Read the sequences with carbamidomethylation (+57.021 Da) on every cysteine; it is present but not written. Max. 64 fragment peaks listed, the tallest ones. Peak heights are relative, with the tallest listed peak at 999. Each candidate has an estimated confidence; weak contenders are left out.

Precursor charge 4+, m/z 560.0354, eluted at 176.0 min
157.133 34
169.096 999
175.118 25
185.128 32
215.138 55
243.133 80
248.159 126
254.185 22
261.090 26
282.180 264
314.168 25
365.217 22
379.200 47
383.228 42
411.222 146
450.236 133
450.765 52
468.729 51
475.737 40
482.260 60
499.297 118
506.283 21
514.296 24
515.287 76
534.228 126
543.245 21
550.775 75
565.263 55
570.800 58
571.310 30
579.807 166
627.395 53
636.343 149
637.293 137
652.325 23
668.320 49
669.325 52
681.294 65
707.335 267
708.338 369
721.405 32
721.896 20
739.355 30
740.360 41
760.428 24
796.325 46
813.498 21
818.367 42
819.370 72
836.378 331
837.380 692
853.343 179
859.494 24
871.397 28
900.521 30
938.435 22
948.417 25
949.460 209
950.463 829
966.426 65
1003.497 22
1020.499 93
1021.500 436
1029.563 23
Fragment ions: 175.118 = y1; 450.765 = y8²⁺; 499.297 = y4; 506.283 = y9-H2O²⁺; 515.287 = y9²⁺; 534.228 = b4; 570.800 = y10-H2O²⁺; 579.807 = y10²⁺; 627.395 = y5; 636.343 = y11²⁺; 681.294 = b5; 721.405 = y13²⁺; 796.325 = b6; 813.498 = y7; 853.343 = b7; 900.521 = y8; 938.435 = a8; 948.417 = b8-H2O; 966.426 = b8; 1029.563 = y9
Proposed sequence: RFDDFDGLLEESSVKPVQR (very strong, 99%)
PTMs: none
Formula: C98H153N27O33
Error: +0.0 ppm
Cleavages seen: 12 of 18
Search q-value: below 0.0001
Measured neutral mass: 2236.112 Da
Residues the ladder does not order: R1-D4, S13-V14, P16-Q18

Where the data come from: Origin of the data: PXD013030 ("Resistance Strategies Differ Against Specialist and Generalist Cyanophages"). Experimental condition: organism: Synechococcus; treatment: cyanophage infection. Proteins were subjected to digestion with trypsin. Spectra were recorded on Q Exactive using HCD fragmentation.